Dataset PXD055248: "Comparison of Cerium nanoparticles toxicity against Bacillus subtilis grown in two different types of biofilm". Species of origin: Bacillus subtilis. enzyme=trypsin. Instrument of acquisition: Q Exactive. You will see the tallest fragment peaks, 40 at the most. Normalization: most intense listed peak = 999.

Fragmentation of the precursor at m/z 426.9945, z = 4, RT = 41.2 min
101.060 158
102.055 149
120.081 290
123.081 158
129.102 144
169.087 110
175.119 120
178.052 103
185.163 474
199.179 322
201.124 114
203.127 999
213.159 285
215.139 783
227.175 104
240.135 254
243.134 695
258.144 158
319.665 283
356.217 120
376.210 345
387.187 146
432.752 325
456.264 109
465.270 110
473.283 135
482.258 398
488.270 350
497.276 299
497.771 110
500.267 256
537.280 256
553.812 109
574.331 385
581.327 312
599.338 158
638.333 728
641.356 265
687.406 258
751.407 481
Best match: EKEIVLEILTSM(ox)KR
Match confidence: 99%
Also possible: none
Modifications: oxidation on M12
Elemental formula: C74H133N19O24S
Explained intensity: 75%
Backbone bonds with an ion: 10 of 13
Protein match: Delta-aminolevulinic acid dehydratase (hemB, P30950)
Organism: Bacillus subtilis
Residues whose order the peaks leave open: E1-K2, S11-K13
Matched peaks:
215.139 → int LT
638.333 → y5
243.134 → int EI
751.407 → y6
185.163 → int IV-CO
482.258 → b4-H2O
574.331 → y5-CH4SO
488.270 → y8-H2O++
376.210 → y6++
432.752 → y7++
199.179 → int IL-CO
581.327 → b5-H2O
497.276 → y8++
213.159 → int IV
319.665 → y5++
500.267 → b4
537.280 → y4
240.135 → b2-H2O
258.144 → b2
599.338 → b5
102.055 → a1
387.187 → b3
473.283 → y4-CH4SO
175.119 → y1
356.217 → int LEI
465.270 → y8-CH4SO++
553.812 → y9++
227.175 → int IL